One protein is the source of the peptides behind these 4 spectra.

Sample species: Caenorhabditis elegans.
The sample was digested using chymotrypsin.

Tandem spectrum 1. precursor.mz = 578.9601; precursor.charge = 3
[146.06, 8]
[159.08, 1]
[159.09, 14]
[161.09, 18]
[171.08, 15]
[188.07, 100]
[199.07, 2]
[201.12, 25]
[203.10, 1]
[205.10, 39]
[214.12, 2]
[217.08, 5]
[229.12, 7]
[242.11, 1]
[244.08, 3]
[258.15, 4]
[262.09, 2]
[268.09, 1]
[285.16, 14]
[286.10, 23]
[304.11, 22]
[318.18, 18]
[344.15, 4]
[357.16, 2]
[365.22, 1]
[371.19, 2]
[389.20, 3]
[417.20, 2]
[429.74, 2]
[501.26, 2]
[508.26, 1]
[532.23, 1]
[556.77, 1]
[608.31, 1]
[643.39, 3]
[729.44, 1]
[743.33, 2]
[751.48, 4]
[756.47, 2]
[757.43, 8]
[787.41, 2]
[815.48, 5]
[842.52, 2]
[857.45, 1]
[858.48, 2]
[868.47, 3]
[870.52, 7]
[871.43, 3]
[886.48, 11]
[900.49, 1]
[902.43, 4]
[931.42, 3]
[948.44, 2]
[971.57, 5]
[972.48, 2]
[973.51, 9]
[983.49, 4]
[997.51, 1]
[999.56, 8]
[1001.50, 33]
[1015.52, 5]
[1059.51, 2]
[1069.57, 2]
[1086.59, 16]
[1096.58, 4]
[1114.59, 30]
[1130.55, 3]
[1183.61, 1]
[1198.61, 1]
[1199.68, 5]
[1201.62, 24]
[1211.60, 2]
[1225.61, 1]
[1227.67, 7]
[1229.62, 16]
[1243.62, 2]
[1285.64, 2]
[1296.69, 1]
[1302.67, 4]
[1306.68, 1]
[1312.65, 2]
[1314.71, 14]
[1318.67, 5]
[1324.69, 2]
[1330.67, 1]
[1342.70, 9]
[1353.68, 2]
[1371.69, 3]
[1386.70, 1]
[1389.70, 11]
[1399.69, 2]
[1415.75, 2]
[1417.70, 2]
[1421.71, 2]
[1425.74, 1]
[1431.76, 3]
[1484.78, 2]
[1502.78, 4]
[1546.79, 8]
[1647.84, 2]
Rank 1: STDIDENRKTTGVLW
Certainty: 0.99
Labelled peaks:
- imm W, 159.09
- a2, 161.09
- b2-H2O, 171.08
- y1, 205.10
- int(TGV), 258.15
- b3-H2O, 286.10
- b3, 304.11
- y2, 318.18
- int(DID), 344.15
- a4, 389.20
- b4, 417.20
- b5, 532.23
- b8, 931.42
- b9, 1059.51
- y11, 1318.67
- a13, 1389.70
- b13-H2O, 1399.69
- b13, 1417.70
- y12, 1431.76
- y13, 1546.79
- y14, 1647.84

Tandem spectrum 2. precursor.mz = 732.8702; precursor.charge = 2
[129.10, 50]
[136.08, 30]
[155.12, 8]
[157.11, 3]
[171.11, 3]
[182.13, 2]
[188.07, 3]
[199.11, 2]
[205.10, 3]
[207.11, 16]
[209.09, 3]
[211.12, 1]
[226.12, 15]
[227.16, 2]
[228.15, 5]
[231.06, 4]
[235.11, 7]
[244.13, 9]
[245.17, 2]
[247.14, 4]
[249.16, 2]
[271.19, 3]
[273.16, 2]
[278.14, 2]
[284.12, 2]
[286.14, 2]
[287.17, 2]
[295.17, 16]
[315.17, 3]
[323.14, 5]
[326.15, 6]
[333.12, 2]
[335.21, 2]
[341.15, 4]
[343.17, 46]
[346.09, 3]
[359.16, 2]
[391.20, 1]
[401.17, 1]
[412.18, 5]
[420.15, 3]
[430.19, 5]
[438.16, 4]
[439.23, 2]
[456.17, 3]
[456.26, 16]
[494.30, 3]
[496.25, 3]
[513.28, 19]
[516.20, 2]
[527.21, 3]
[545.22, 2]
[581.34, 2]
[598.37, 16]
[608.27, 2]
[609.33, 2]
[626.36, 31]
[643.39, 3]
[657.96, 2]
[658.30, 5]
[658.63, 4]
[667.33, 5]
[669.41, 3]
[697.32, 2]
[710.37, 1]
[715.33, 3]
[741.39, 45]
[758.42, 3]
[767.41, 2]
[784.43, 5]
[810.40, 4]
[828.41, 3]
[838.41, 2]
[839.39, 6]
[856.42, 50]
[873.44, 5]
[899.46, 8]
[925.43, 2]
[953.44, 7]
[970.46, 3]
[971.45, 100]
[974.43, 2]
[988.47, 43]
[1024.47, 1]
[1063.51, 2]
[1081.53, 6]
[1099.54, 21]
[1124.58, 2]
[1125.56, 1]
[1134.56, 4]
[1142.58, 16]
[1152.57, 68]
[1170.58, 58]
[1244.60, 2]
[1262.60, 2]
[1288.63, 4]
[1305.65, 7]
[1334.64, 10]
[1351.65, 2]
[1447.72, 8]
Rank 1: RADIGLDDDKAYL
Certainty: 0.99
Labelled peaks:
- imm Y, 136.08
- int(IG), 171.11
- int(AY-CO), 207.11
- b2-NH3, 211.12
- b2, 228.15
- int(DD), 231.06
- int(AY), 235.11
- int(DK), 244.13
- int(DIG), 286.14
- y2, 295.17
- int(DKA), 315.17
- b3-NH3, 326.15
- b3, 343.17
- int(DDD), 346.09
- int(DDK), 359.16
- int(GLDD), 401.17
- int(DDKA), 430.19
- b4-NH3, 439.23
- b4, 456.26
- y4, 494.30
- b5-NH3, 496.25
- b5, 513.28
- a6, 598.37
- b6, 626.36
- b12++, 667.33
- b7, 741.39
- b8-H2O, 838.41
- b8, 856.42
- b9-H2O, 953.44
- b9, 971.45
- b10-H2O, 1081.53
- b10, 1099.54
- a11, 1142.58
- b11-H2O, 1152.57
- b11, 1170.58

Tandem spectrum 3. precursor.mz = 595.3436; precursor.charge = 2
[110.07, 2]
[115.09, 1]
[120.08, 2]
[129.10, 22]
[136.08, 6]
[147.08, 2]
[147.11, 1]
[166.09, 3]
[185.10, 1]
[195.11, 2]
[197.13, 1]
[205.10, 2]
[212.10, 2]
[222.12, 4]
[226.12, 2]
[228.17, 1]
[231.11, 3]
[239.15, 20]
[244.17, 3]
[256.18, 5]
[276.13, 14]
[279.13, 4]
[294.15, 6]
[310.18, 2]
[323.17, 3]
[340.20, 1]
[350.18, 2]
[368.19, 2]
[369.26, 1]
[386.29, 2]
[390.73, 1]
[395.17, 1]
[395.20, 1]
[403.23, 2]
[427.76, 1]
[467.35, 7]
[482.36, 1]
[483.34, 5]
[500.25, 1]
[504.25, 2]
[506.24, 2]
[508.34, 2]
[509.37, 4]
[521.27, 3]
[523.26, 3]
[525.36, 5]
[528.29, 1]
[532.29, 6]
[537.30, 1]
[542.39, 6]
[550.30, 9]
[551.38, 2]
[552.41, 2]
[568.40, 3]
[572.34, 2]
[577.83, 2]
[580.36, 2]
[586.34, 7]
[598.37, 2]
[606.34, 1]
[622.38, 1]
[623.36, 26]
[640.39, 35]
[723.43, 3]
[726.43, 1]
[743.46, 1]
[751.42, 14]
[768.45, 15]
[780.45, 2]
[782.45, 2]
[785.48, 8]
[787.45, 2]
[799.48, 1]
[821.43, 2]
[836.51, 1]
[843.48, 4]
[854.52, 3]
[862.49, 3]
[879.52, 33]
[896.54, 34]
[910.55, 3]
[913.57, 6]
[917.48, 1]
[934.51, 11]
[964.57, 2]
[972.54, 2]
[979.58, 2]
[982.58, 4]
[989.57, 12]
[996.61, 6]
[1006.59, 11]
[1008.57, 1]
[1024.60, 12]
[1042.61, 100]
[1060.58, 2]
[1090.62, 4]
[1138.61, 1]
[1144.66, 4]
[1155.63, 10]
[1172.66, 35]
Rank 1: VRIRDQKQF
Certainty: 0.99
Labelled peaks:
- imm F, 120.08
- y1, 166.09
- b2-NH3, 239.15
- b2, 256.18
- y2-H2O, 276.13
- y2, 294.15
- b3, 369.26
- int(DQKQ), 500.25
- b4-NH3, 508.34
- b4, 525.36
- int(RDQK), 528.29
- y4-H2O, 532.29
- y8-NH3++, 537.30
- y4, 550.30
- parent-H2O++, 586.34
- b5-H2O, 622.38
- b5-NH3, 623.36
- b5, 640.39
- b6-NH3, 751.42
- b6, 768.45
- y6, 821.43
- b7-NH3, 879.52
- b7, 896.54
- y7-NH3, 917.48
- y7, 934.51
- a8, 996.61
- b8-H2O, 1006.59
- b8, 1024.60
- y8, 1090.62

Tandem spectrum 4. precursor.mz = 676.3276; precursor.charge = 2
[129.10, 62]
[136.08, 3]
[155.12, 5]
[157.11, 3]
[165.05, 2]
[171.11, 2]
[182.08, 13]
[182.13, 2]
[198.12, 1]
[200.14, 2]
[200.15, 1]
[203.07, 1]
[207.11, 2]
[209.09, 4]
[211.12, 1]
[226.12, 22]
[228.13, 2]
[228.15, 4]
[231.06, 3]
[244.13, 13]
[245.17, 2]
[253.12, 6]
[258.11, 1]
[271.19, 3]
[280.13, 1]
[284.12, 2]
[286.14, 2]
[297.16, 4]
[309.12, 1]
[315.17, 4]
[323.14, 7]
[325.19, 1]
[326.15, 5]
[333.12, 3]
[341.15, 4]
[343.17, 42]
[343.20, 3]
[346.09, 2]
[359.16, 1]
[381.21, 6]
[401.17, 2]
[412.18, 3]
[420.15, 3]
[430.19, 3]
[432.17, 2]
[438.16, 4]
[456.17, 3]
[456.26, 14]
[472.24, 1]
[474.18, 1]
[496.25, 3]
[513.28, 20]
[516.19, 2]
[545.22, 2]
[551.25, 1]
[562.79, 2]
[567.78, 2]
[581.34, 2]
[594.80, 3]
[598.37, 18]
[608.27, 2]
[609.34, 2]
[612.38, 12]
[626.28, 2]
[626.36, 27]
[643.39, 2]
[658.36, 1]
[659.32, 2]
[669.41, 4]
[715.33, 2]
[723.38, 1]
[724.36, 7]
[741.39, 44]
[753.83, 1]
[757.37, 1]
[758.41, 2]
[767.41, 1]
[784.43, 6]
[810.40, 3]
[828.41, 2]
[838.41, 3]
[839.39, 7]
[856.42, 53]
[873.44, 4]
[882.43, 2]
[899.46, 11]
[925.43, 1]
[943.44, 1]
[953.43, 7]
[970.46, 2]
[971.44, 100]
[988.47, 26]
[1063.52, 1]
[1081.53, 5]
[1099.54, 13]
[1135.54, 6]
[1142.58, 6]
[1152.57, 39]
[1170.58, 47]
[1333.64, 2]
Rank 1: RADIGLDDDKAY
Certainty: 0.99
Labelled peaks:
- imm Y, 136.08
- int(IG), 171.11
- y1, 182.08
- int(KA), 200.14
- a2, 200.15
- int(DD-CO), 203.07
- b2-NH3, 211.12
- b2, 228.15
- int(DD), 231.06
- int(DK), 244.13
- y2, 253.12
- int(DIG), 286.14
- int(DKA), 315.17
- b3-NH3, 326.15
- b3, 343.17
- int(DDD), 346.09
- int(DDK), 359.16
- y3, 381.21
- int(GLDD), 401.17
- int(DDKA), 430.19
- b4, 456.26
- int(DDDK), 474.18
- y4, 496.25
- b5, 513.28
- a6, 598.37
- b6-NH3, 609.34
- b6, 626.36
- b7-H2O, 723.38
- b7-NH3, 724.36
- b7, 741.39
- b8-H2O, 838.41
- b8, 856.42
- b9-H2O, 953.43
- b9, 971.44
- b10-H2O, 1081.53
- b10, 1099.54
- a11, 1142.58
- b11-H2O, 1152.57
- b11, 1170.58

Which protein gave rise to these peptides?
Ig-like domain-containing protein (zig-11, Q9BPN5).

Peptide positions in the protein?
STDIDENRKTTGVLW (47-61), VRIRDQKQF (79-87), RADIGLDDDKAY (88-99), RADIGLDDDKAYL (88-100).

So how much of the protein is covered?
That is 37 of 304 residues, so 12%.